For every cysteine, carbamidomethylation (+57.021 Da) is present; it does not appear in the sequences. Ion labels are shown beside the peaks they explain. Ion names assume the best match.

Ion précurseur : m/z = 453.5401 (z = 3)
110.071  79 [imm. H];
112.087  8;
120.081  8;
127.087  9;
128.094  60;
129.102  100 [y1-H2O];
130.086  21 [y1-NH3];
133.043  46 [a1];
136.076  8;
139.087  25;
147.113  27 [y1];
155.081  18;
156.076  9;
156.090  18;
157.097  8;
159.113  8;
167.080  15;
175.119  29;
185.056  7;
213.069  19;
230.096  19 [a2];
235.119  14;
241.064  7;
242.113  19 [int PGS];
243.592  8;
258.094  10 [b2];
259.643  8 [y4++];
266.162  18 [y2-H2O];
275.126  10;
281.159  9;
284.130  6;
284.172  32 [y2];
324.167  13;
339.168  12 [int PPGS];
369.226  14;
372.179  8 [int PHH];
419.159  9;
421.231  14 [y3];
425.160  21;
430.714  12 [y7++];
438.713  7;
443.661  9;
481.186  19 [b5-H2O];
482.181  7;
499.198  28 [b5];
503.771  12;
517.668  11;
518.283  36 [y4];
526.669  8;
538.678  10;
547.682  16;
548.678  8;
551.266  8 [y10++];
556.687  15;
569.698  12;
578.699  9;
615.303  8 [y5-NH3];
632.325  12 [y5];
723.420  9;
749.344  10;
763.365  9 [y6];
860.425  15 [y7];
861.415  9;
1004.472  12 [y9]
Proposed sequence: CPPGSPMNPHHK, probability 99%
Monoisotopic mass: 1357.6020 Da; Matched intensity: 53%; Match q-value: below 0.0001; Organism: Mus musculus; Observed mass: 1357.598 Da; Residues the ladder does not order: C1-P2, G4-S5

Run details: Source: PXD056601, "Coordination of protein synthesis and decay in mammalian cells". Sample: Mus musculus. The enzyme used for digestion was trypsin. Precursors were fragmented using HCD; instrument: Orbitrap Exploris 480.